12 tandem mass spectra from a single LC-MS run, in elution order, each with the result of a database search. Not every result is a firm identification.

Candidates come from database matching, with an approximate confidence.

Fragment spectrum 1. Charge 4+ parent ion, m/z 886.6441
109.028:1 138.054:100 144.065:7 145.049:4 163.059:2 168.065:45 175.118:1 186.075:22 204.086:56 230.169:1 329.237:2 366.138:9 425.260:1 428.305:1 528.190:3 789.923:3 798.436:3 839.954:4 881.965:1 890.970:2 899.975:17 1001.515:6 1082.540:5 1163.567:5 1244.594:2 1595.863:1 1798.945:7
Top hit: [TMT6plex]-VVN[Glycan:HexNAc4Hex7]STTGPGEHLR with an M+1 precursor (90%)
Modifications: a TMT 6/10/11-plex tag on the N-terminus and an N-glycan of composition HexNAc4Hex7 on N3
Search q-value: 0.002
Protein match: Thrombospondin-1 (Thbs1, P35441)
Organism: Mus musculus
Residues the ladder does not order: N3-E10, H11-L12
Peak assignments: HexNAc fragment = 138.05 | HexNAc fragment = 144.07 | HexNAc-2H2O = 168.07 | y1+ = 175.12 | HexNAc-H2O = 186.08 | HexNAc = 204.09 | cleaved tag = 230.17 | b1+ = 329.24 | HexHexNAc = 366.14 | y3+ = 425.26 | b2+ = 428.31 | Hex2HexNAc = 528.19 | Y0++ = 798.44 | Y1++ = 899.98 | Y2++ = 1001.52 | Y3++ = 1082.54 | Y4++ = 1163.57 | Y5++ = 1244.59 | Y0+ = 1595.86 | Y1+ = 1798.95

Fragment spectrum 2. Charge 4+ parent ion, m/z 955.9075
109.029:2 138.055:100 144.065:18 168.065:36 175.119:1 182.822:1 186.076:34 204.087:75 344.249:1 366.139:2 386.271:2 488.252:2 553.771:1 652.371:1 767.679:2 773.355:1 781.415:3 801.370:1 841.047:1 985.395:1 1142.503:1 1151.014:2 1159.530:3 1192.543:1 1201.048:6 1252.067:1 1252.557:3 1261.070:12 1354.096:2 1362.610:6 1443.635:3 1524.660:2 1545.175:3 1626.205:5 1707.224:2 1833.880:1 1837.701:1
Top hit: [TMT6plex]-RHEEGHMLN[Glycan:HexNAc5Hex3]C[Carbamidomethyl]TC[Carbamidomethyl]FGQGR with an M+1 precursor (90%)
Modifications: a TMT 6/10/11-plex tag on the N-terminus, an N-glycan of composition HexNAc5Hex3 on N9, carbamidomethylation on C10 and carbamidomethylation on C12
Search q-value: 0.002
Protein match: Fibronectin (Fn1, P11276)
Organism: Mus musculus
Residues the ladder does not order: H2-E3, G5-H6, L8-N9, C10-G16
Peak assignments: HexNAc fragment = 138.06 | HexNAc fragment = 144.07 | HexNAc-2H2O = 168.07 | y1+ = 175.12 | HexNAc-H2O = 186.08 | HexNAc = 204.09 | HexHexNAc = 366.14 | b1+ = 386.27 | b6++ = 488.25 | b7++ = 553.77 | b3+ = 652.37 | Y0+++ = 773.36 | b4+ = 781.42 | Y1+++ = 841.05 | y8+ = 985.40 | Y0++ = 1159.53 | Y1++ = 1261.07 | Y2++ = 1362.61 | Y3++ = 1443.64 | Y4++ = 1524.66

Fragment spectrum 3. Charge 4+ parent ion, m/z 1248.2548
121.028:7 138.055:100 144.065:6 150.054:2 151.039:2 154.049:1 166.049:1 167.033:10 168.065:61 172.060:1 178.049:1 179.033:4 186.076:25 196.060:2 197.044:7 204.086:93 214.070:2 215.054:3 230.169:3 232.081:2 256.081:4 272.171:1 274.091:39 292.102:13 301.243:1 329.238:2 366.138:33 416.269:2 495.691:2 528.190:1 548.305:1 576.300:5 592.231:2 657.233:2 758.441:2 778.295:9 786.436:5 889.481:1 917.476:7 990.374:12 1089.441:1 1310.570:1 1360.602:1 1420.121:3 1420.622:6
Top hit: no peptide assigned

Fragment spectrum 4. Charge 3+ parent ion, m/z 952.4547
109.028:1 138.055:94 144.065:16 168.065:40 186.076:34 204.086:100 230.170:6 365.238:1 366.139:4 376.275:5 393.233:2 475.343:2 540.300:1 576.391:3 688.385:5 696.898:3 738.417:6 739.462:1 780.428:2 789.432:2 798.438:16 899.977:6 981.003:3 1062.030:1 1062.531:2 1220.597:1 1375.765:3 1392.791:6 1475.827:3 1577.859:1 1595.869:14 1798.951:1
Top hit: [TMT6plex]-YFNYTVK[TMT6plex] carrying about 1461 Da of N-glycan of unsettled composition, taking the precursor as the M+2 isotope peak (90%)
Peak assignments: HexNAc fragment = 138.06 | HexNAc fragment = 144.07 | HexNAc-2H2O = 168.07 | HexNAc-H2O = 186.08 | HexNAc = 204.09 | cleaved tag = 230.17 | a1+ = 365.24 | HexHexNAc = 366.14 | y1+ = 376.28 | b1+ = 393.23 | y2+ = 475.34 | b2+ = 540.30 | y3+ = 576.39 | Y0++ = 696.90 | Y1++ = 798.44 | Y2++ = 899.98 | Y3++ = 981.00 | Y4++ = 1062.03 | Y4++ isotope = 1062.53 | Y0+ = 1392.79 | Y1+ = 1595.87 | Y2+ = 1798.95

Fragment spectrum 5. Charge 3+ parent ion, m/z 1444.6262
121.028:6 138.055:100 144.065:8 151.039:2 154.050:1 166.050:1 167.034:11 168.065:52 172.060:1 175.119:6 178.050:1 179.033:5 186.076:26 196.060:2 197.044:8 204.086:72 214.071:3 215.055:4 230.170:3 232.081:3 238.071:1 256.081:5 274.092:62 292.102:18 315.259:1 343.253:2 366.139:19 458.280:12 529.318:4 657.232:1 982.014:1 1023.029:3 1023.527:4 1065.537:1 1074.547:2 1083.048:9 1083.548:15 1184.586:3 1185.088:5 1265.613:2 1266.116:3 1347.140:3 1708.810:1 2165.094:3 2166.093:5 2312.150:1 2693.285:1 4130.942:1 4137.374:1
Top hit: [TMT6plex]-LDAPTNLQFVNETDR carrying about 2368 Da of N-glycan of unsettled composition, taking the precursor as the M+2 isotope peak (90%)
Peak assignments: HexNAc fragment = 138.06 | HexNAc fragment = 144.07 | HexNAc-2H2O = 168.07 | y1+ = 175.12 | HexNAc-H2O = 186.08 | HexNAc = 204.09 | cleaved tag = 230.17 | NeuAc-H2O = 274.09 | NeuAc = 292.10 | a1+ = 315.26 | b1+ = 343.25 | HexHexNAc = 366.14 | b2+ = 458.28 | b3+ = 529.32 | HexHexNAcNeuAc = 657.23 | Y1++ = 1083.05 | Y1++ isotope = 1083.55 | Y2++ = 1184.59 | Y2++ isotope = 1185.09 | Y3++ = 1265.61 | Y3++ isotope = 1266.12 | Y1+ = 2165.09 | Y1+ isotope = 2166.09

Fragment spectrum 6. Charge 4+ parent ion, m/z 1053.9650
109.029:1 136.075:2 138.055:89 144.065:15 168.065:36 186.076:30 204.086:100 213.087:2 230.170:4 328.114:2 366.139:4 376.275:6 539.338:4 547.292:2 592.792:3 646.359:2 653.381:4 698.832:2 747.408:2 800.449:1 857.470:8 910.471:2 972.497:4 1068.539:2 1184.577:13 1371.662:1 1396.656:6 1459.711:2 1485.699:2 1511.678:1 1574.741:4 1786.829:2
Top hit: no reliable match

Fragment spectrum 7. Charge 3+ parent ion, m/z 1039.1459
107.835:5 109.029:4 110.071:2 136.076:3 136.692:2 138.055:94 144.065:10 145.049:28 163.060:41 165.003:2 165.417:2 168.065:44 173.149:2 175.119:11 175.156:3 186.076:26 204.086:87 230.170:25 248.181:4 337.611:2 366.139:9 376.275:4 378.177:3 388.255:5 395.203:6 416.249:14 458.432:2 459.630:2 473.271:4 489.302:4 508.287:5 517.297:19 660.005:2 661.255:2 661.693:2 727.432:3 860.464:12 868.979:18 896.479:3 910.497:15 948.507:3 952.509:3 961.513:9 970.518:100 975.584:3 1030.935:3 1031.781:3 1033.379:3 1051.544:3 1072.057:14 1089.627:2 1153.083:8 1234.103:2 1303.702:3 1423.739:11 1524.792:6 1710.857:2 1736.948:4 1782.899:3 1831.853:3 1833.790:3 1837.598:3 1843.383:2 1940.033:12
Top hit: [TMT6plex]-WTPLN[Glycan:HexNAc2Hex6]SSTIIGYR (90%)
Modifications: a TMT 6/10/11-plex tag on the N-terminus and an N-glycan of composition HexNAc2Hex6 on N5
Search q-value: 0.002
Protein match: Fibronectin (Fn1, P11276)
Organism: Mus musculus
Residues the ladder does not order: P3-L4, S6-I9, G11-Y12
Peak assignments: immonium Y = 136.08 | HexNAc fragment = 138.06 | HexNAc fragment = 144.07 | HexNAc-2H2O = 168.07 | y1+ = 175.12 | HexNAc-H2O = 186.08 | HexNAc = 204.09 | cleaved tag = 230.17 | HexHexNAc = 366.14 | y3-NH3+ = 378.18 | a1+ = 388.26 | y3+ = 395.20 | b1+ = 416.25 | a2+ = 489.30 | y4+ = 508.29 | b2+ = 517.30 | b4+ = 727.43 | Y0++ = 868.98 | y8+ = 896.48 | b6-H2O+ = 910.50 | Y1++ = 970.52 | Y2++ = 1072.06 | Y3++ = 1153.08 | Y4++ = 1234.10 | y12-H2O+ = 1303.70 | Y0+ = 1736.95 | Y1+ = 1940.03

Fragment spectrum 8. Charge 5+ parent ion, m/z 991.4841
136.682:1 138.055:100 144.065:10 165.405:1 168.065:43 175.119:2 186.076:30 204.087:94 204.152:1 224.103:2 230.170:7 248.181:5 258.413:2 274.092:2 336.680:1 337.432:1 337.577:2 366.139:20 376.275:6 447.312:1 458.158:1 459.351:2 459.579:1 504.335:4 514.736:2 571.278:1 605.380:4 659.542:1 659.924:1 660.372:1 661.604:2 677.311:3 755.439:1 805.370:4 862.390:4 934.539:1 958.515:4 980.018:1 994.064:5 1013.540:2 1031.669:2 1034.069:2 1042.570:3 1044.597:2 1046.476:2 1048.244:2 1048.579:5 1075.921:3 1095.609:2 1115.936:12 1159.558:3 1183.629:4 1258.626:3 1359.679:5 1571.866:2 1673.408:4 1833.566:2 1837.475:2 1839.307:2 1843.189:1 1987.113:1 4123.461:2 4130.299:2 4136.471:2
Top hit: [TMT6plex]-GTC[Carbamidomethyl]EQGPSIVTPPK[TMT6plex]DIWNVTGAK[TMT6plex], glycosylated (about 1810 Da of glycan, composition uncertain), taking the precursor as the M+1 isotope peak (90%)
Peak assignments: HexNAc fragment = 138.06 | HexNAc fragment = 144.07 | HexNAc-2H2O = 168.07 | HexNAc-H2O = 186.08 | HexNAc = 204.09 | cleaved tag = 230.17 | HexHexNAc = 366.14 | y1+ = 376.28 | y2+ = 447.31 | y3+ = 504.34 | y4+ = 605.38 | b4+ = 677.31 | b5+ = 805.37 | b6+ = 862.39 | y13-NH3++ = 934.54 | b15++ = 1013.54 | b8+ = 1046.48 | Y0+++ = 1048.24 | Y0+++ isotope = 1048.58 | Y1+++ = 1115.94 | b9+ = 1159.56 | Y2+++ = 1183.63 | b10+ = 1258.63 | b11+ = 1359.68 | Y0++ = 1571.87 | Y1++ = 1673.41

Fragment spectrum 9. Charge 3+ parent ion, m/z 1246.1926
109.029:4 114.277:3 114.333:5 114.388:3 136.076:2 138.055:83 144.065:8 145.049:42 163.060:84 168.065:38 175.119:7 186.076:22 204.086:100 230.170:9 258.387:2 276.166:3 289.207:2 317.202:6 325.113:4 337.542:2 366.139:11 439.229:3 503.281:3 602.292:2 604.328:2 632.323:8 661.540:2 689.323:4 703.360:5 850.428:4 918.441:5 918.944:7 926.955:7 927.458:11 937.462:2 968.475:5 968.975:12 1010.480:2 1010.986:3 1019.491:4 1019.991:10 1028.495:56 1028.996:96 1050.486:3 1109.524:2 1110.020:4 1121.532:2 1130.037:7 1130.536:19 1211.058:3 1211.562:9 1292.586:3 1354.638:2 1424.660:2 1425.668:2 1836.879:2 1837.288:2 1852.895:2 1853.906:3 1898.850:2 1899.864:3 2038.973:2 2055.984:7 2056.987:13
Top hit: [TMT6plex]-SWEAFSNLSYYTR plus an N-glycan near 1882 Da; its composition is open, taking the precursor as the M+2 isotope peak (90%)
Peak assignments: immonium Y = 136.08 | HexNAc fragment = 138.06 | HexNAc fragment = 144.07 | HexNAc-2H2O = 168.07 | y1+ = 175.12 | HexNAc-H2O = 186.08 | HexNAc = 204.09 | cleaved tag = 230.17 | y2+ = 276.17 | a1+ = 289.21 | b1+ = 317.20 | HexHexNAc = 366.14 | y3+ = 439.23 | b2+ = 503.28 | y4+ = 602.29 | a3+ = 604.33 | b3+ = 632.32 | y5+ = 689.32 | b4+ = 703.36 | b5+ = 850.43 | Y0++ = 926.96 | Y0++ isotope = 927.46 | b6+ = 937.46 | Y1++ = 1028.50 | Y1++ isotope = 1029.00 | Y2++ = 1130.04 | Y3++ = 1211.06 | Y3++ isotope = 1211.56 | Y0+ = 1852.90 | Y0+ isotope = 1853.91 | Y1+ = 2055.98 | Y1+ isotope = 2056.99

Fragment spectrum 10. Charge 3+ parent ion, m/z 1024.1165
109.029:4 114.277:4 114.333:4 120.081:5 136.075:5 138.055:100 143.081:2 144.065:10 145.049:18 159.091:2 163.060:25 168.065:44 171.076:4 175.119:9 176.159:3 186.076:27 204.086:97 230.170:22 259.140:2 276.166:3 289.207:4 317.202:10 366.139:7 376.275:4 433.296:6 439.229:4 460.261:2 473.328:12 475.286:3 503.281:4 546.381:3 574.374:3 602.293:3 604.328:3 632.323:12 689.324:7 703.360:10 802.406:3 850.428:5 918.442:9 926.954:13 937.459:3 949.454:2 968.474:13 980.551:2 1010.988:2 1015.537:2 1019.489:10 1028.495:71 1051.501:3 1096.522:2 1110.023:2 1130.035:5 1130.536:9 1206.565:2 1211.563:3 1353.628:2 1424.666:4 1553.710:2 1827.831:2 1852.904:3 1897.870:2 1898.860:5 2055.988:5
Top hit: [TMT6plex]-SWEAFSN[Glycan:HexNAc2Hex5]LSYYTR with an M+1 precursor (90%)
Modifications: a TMT 6/10/11-plex tag on the N-terminus and an N-glycan of composition HexNAc2Hex5 on N7
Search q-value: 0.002
Protein match: Prostaglandin G/H synthase 2 (Ptgs2, Q05769)
Organism: Mus musculus
Residues the ladder does not order: none
Peak assignments: immonium F = 120.08 | immonium Y = 136.08 | HexNAc fragment = 138.06 | HexNAc fragment = 144.07 | immonium W = 159.09 | HexNAc-2H2O = 168.07 | y1+ = 175.12 | HexNAc-H2O = 186.08 | HexNAc = 204.09 | cleaved tag = 230.17 | y2-NH3+ = 259.14 | y2+ = 276.17 | a1+ = 289.21 | b1+ = 317.20 | HexHexNAc = 366.14 | y3+ = 439.23 | a2+ = 475.29 | b2+ = 503.28 | y4+ = 602.29 | a3+ = 604.33 | b3+ = 632.32 | y5+ = 689.32 | b4+ = 703.36 | y6+ = 802.41 | b5+ = 850.43 | Y0++ = 926.95 | b6+ = 937.46 | Y1++ = 1028.50 | b7+ = 1051.50 | Y2++ = 1130.04 | Y2++ isotope = 1130.54 | Y0+ = 1852.90 | Y1+ = 2055.99

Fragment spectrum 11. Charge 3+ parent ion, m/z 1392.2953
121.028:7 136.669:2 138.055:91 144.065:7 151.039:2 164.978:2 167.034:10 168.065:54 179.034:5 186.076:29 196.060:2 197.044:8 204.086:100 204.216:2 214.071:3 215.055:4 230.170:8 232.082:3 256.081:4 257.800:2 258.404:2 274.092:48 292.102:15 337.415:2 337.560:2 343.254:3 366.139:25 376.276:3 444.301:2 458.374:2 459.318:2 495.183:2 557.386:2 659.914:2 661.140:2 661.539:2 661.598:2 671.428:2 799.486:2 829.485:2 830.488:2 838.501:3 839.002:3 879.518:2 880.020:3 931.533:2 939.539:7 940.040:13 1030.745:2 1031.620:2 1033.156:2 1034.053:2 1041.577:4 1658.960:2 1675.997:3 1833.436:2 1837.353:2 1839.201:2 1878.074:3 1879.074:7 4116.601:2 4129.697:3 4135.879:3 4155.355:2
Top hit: no peptide assigned

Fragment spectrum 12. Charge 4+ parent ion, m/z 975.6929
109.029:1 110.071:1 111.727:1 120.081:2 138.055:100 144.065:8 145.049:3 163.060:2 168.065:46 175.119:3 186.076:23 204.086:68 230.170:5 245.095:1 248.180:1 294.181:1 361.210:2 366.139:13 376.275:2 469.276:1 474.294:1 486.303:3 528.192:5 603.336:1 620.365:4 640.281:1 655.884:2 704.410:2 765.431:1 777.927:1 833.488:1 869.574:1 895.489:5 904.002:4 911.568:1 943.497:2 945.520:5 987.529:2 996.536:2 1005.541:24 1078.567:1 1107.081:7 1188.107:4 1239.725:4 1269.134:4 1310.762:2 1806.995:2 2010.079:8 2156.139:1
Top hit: [TMT6plex]-MIEN[Glycan:HexNAc4Hex7Fuc1]GSLSFLPTLR (90%)
Modifications: a TMT 6/10/11-plex tag on the N-terminus and an N-glycan of composition HexNAc4Hex7Fuc1 on N4
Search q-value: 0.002
Protein match: Biglycan (Bgn, P28653)
Organism: Mus musculus
Residues the ladder does not order: N4-L7, S8-L10, P11-L13
Peak assignments: immonium F = 120.08 | HexNAc fragment = 138.06 | HexNAc fragment = 144.07 | HexNAc-2H2O = 168.07 | y1+ = 175.12 | HexNAc-H2O = 186.08 | HexNAc = 204.09 | cleaved tag = 230.17 | b1+ = 361.21 | HexHexNAc = 366.14 | y4-NH3+ = 469.28 | b2+ = 474.29 | y4+ = 486.30 | Hex2HexNAc = 528.19 | b3+ = 603.34 | y7+ = 833.49 | Y0++ = 904.00 | Y1++ = 1005.54 | Y1+Fuc++ = 1078.57 | Y2++ = 1107.08 | Y3++ = 1188.11 | Y4++ = 1269.13 | Y0+ = 1807.00 | Y1+ = 2010.08 | Y1+Fuc+ = 2156.14

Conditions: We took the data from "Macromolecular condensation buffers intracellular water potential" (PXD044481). In terms of species, the sample is from Mus musculus. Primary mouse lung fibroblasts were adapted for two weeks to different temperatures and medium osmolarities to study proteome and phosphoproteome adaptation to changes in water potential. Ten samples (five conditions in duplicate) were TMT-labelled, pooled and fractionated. Sample details: material: primary lung fibroblasts; tmt channels: control, hypoosmotic, hyperosmotic, low temperature, high temperature (duplicates) mixed in one run. The digesting enzyme was trypsin. The mass spectrometer used was Q Exactive, with HCD as the fragmentation method.